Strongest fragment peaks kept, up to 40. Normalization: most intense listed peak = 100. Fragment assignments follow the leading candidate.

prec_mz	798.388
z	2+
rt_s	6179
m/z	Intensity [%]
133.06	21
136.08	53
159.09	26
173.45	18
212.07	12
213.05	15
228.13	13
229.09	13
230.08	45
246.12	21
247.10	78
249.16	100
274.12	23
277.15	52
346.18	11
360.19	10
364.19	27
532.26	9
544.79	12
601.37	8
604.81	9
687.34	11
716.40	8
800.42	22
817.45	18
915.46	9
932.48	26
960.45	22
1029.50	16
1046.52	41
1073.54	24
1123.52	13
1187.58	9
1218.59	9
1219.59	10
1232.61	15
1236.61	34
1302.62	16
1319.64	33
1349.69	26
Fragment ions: 249.16: a2 | 247.10: y2 | 136.08: Imm-Y | 277.15: b2 | 230.08: y2-NH3 | 1046.52: y9 | 1236.61: b10 | 1319.64: y11 | 364.19: b3 | 159.09: Imm-W | 932.48: y8 | 1349.69: b11 | 274.12: int SW | 800.42: y7-NH3 | 133.06: y1 | 246.12: int SW-CO | 817.45: y7 | 1302.62: y11-NH3 | 1029.50: y9-NH3 | 1232.61: y10 | 228.13: int IN | 229.09: y2-H2O | 1123.52: b9 | 346.18: b3-H2O | 360.19: y3 | 1219.59: b10-NH3 | 915.46: y8-NH3 | 532.26: b4-H2O | 1218.59: b10-H2O | 716.40: y6 | 601.37: y5
Top hit: LYSWNDTDKLINN - 99%
Molecular formula: C71H106N18O24
Calculated mass: 1594.7627 Da
Order not fixed by the main ion series: L1-Y2

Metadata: For digestion, trypsin was used. For these measurements the instrument was Orbitrap Fusion.